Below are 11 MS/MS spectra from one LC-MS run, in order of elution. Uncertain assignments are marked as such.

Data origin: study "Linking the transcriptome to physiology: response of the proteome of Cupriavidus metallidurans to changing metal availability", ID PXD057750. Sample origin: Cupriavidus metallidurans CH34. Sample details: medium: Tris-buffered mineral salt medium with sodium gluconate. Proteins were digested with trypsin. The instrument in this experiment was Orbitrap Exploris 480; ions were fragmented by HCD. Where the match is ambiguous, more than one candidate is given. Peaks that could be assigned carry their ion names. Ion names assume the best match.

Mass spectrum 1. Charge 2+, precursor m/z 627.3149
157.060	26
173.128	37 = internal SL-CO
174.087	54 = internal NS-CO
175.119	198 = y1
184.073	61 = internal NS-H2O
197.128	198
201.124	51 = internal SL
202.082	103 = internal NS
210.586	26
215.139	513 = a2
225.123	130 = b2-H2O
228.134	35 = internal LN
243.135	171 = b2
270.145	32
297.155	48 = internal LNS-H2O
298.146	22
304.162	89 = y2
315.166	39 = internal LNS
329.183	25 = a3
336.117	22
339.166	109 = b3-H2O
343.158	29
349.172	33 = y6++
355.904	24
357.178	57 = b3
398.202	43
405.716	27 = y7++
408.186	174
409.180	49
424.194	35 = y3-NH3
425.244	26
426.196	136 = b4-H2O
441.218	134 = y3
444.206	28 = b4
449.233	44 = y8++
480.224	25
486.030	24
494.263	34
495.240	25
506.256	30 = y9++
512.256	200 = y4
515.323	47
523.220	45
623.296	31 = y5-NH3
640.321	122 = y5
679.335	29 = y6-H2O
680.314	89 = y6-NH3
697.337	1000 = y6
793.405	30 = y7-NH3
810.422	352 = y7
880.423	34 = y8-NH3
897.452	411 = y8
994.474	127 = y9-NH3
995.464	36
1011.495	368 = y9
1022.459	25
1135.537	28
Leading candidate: ELNSLGQAHER
Conf.: confident
Cleavages seen: 9 of 10
Protein: Histidine--tRNA ligase (hisS, Q1LLJ2)

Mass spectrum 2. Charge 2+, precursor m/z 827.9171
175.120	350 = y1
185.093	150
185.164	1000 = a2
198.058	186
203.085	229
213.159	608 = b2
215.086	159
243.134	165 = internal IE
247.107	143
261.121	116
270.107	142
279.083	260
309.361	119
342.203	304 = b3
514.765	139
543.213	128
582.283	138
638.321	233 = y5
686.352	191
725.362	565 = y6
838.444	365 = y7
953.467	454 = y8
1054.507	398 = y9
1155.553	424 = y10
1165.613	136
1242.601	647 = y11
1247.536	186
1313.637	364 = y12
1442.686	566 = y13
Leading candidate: VIEASTTDISYTQAR
Conf.: confident
Cleavages seen: 10 of 14
Protein: AMP nucleosidase (amn, Q1LAT2)

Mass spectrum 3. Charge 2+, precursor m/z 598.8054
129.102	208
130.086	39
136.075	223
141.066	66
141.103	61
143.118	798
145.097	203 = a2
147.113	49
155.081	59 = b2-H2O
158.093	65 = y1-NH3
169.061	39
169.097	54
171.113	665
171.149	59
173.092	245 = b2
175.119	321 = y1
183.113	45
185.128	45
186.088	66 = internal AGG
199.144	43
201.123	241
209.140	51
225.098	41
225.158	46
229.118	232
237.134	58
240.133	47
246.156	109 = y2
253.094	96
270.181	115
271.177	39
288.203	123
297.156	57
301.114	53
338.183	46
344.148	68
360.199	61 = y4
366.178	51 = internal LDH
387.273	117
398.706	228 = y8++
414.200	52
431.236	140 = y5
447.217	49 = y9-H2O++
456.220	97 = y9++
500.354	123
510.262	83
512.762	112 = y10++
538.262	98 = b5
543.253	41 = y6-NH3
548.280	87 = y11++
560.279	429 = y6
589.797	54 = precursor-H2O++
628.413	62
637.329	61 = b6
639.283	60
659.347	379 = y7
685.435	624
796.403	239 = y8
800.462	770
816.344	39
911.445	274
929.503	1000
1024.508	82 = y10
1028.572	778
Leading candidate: TALDHVEAGGAR
Conf.: confident
Cleavages seen: 10 of 11
Protein: Acyl-CoA hydratase (paaG, Q1LIJ1)

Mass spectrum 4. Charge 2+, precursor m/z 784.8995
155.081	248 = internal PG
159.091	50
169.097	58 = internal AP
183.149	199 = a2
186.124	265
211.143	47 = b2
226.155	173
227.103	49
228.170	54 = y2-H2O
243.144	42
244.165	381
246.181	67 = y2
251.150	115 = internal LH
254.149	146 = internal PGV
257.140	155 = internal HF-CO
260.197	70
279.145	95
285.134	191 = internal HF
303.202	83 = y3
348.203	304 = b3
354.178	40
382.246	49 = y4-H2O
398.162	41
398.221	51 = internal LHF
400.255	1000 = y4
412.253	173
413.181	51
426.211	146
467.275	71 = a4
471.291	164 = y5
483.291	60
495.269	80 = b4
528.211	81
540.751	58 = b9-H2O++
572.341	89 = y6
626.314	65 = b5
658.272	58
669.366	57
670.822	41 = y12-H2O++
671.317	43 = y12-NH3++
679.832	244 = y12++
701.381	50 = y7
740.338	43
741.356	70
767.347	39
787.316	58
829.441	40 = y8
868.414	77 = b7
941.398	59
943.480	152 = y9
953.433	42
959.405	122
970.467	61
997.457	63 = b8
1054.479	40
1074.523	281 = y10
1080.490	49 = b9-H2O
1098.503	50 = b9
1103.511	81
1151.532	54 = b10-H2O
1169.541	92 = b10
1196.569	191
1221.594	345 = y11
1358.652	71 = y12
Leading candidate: PLHFMNQETAPGVK
Conf.: confident
Cleavages seen: 11 of 13
Protein: Large ribosomal subunit protein bL25 (rplY, Q1LRQ2)

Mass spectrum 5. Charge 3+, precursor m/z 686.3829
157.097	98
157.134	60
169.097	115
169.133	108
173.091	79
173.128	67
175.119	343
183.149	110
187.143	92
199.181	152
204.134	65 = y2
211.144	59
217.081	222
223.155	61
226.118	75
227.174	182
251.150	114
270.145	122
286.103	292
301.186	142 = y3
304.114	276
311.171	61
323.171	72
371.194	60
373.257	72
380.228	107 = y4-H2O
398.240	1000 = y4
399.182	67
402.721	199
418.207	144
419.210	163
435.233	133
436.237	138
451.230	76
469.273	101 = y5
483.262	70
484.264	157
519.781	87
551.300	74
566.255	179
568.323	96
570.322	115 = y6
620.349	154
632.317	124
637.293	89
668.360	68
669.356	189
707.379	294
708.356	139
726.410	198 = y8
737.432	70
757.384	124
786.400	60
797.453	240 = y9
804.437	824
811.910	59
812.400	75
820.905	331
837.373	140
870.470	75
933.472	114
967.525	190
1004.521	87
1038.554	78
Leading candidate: ENM(ox)KKPVVGFIAGVTAPPGK via the M+1 peak
Conf.: fairly confident
Cleavages seen: 7 of 19
Protein: Succinate--CoA ligase [ADP-forming] subunit alpha (sucD, Q1LR70)

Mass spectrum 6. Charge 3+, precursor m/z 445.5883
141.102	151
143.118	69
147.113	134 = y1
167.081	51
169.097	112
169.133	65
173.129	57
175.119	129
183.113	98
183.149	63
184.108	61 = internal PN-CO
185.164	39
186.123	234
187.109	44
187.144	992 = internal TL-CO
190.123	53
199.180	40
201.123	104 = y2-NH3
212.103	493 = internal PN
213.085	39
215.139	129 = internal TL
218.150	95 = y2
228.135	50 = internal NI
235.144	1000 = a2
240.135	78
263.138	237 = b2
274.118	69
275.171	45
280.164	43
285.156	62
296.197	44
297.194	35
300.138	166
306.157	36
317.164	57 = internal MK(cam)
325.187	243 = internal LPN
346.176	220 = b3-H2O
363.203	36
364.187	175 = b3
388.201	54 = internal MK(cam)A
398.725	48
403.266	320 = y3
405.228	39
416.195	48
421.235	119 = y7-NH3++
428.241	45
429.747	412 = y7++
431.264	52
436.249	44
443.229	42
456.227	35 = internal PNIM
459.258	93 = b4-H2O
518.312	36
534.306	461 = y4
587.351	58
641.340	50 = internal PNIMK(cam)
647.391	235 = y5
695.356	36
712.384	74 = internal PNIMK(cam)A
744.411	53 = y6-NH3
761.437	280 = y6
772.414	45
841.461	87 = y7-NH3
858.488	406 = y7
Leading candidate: YVTLPNIMK(cam)AK
Conf.: leaning

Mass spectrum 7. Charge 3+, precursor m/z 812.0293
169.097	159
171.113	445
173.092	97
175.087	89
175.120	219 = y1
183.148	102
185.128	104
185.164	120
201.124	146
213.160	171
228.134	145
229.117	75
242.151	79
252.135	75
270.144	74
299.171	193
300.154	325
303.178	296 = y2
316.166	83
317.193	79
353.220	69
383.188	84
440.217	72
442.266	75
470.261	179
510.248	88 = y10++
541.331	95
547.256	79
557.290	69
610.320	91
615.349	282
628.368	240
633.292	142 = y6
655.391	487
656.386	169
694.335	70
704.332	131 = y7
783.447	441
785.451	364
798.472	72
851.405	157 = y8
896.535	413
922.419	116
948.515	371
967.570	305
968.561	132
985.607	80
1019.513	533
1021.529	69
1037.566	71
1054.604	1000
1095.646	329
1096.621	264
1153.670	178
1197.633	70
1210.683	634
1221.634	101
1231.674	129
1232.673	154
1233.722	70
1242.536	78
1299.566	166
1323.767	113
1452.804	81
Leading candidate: QGSSAFVSC(cam)N(deam)GATFPAFASAGDQR
Conf.: leaning

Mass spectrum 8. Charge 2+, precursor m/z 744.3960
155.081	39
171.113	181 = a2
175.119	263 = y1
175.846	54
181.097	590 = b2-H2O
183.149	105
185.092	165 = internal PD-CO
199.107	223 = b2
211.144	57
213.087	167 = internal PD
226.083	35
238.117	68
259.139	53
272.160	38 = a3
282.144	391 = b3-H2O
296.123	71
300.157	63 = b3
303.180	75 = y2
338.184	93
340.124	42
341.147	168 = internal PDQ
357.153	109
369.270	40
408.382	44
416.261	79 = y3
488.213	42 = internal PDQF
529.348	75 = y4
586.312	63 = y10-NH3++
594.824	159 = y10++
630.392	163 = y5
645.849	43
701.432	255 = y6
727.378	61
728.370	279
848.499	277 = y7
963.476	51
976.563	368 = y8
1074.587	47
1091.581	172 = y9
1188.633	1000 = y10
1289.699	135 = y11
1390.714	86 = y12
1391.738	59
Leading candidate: PTTPDQFATLIQR
Conf.: confident
Cleavages seen: 12 of 12
Protein: Extra-cytoplasmic Solute Receptor (bug, Q1LQ62)

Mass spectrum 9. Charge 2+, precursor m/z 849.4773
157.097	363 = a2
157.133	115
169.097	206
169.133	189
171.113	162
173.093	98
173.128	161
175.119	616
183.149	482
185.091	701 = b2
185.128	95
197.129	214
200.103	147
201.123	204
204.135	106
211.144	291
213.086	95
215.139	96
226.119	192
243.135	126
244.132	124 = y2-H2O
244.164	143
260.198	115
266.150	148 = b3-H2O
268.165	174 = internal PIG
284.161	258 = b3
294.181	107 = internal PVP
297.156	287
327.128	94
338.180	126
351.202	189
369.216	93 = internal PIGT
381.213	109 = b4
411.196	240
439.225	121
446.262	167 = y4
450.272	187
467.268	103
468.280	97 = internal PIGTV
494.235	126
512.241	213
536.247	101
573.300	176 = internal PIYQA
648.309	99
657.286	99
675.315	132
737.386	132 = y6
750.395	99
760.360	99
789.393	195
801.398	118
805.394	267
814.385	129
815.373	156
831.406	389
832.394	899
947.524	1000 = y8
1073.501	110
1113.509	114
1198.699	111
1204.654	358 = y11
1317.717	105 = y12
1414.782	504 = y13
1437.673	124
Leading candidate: SPVPIGTVPIYQALDK
Conf.: fairly confident
Cleavages seen: 7 of 15
Protein: Phosphomethylpyrimidine synthase (thiC, Q1LS28)

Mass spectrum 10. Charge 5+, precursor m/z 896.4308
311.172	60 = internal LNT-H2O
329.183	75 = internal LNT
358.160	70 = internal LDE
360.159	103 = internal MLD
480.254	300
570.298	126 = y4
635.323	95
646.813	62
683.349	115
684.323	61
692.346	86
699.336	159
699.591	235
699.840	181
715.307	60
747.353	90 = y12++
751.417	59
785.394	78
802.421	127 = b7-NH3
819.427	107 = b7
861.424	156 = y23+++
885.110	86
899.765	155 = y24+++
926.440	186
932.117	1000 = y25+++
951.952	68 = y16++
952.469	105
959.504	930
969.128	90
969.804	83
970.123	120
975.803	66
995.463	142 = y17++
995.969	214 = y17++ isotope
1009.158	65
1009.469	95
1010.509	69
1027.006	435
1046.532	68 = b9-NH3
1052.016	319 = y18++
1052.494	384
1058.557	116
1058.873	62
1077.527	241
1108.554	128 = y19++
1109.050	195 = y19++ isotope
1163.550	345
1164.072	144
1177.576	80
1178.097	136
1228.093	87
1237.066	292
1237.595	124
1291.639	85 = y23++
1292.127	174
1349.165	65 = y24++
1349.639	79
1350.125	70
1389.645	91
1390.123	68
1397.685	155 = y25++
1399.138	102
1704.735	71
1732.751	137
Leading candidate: FMLNTLVMLDEFTEPN(deam)GATHILSGSQHQPERPSNDTFFR
Conf.: leaning
Lower-ranked matches: FMLNTLVMLDEFTEPNGATHILSGSQHQPERPSN(deam)DTFFR [doubtful]

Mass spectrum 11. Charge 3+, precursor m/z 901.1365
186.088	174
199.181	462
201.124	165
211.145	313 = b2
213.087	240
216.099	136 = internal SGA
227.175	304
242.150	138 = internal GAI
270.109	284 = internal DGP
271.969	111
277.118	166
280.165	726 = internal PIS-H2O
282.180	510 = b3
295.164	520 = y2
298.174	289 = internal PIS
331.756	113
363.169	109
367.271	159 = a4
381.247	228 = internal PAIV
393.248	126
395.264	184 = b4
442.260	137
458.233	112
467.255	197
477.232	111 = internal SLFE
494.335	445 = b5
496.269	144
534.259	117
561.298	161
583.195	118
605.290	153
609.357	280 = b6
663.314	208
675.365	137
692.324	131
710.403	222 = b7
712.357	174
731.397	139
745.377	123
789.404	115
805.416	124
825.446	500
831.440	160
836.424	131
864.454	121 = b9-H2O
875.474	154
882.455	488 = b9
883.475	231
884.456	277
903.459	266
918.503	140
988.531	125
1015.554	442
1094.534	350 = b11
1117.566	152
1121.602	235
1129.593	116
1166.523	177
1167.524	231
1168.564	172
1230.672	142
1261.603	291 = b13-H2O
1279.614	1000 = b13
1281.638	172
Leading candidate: IPAIVDTDGPDGQPISLFESGAILLY
Conf.: fairly confident
Cleavages seen: 10 of 25
Protein: Glutathione S-transferase (gstI, Q1LPS3)